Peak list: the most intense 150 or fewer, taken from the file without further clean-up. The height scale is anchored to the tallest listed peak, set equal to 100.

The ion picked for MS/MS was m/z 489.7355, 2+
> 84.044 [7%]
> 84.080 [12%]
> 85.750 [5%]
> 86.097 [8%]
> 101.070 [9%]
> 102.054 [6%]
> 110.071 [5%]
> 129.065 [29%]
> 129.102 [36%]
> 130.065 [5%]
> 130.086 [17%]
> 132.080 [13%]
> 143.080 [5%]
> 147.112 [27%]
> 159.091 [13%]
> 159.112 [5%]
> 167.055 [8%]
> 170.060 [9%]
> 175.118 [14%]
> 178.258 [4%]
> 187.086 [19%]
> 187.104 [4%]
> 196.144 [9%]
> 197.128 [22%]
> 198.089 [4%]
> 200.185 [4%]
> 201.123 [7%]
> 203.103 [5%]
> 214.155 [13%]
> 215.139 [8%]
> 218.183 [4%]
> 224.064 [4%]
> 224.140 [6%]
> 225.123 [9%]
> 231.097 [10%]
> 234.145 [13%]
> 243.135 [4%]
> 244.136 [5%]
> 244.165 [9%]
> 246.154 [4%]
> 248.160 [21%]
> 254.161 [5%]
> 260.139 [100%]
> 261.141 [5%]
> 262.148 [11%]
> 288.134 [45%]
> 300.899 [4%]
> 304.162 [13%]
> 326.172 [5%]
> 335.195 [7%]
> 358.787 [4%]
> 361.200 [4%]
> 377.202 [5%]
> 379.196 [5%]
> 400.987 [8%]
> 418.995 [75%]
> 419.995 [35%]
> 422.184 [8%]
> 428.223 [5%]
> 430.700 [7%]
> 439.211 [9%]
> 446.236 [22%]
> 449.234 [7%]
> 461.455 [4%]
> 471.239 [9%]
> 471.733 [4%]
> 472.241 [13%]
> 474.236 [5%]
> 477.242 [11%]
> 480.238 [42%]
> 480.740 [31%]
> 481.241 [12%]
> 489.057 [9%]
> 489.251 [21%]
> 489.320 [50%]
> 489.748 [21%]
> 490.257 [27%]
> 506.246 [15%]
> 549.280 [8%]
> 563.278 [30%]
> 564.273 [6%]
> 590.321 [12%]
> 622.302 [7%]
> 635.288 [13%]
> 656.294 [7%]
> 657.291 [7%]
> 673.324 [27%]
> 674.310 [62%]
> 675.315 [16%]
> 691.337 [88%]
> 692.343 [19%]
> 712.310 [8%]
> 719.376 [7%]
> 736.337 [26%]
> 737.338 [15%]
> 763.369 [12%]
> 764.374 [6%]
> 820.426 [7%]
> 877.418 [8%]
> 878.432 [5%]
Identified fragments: 147.112 (y1+ +K), 234.145 (y2+ +S), 335.195 (y3+ +T), 449.234 (y4+ +N), 225.123 (y4++), 563.278 (y5+ +N), 691.337 (y6+ +Q), 877.418 (y7+ +W), 439.211 (y7++), 288.134 (b2+ +TW), 129.102 (y1-H2O+), 130.086 (y1-NH3+), 673.324 (y6-H2O+), 674.310 (y6-NH3+), 430.700 (y7-NH3++), 260.139 (a2+), 84.044 (Q-NH3 immonium), 84.080 (K-NH3 immonium), 101.070 (Q immonium), 159.091 (W immonium), 261.141 (a2+ isotope), 675.315 (y6-NH3+ isotope), 692.343 (y6+ isotope)
Possible identities:
- TWQNNTSK | 99%
PTMs: none; Matched intensity: 39%; Bond coverage: 7 of 7; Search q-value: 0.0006; Residues whose order the peaks leave open: none

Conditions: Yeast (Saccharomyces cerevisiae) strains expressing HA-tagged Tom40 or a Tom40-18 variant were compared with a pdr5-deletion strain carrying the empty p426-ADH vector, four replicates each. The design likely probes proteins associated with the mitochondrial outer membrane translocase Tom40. Experimental condition: organism: Saccharomyces cerevisiae. Proteolytic enzyme: trypsin. Spectra were acquired by HCD fragmentation.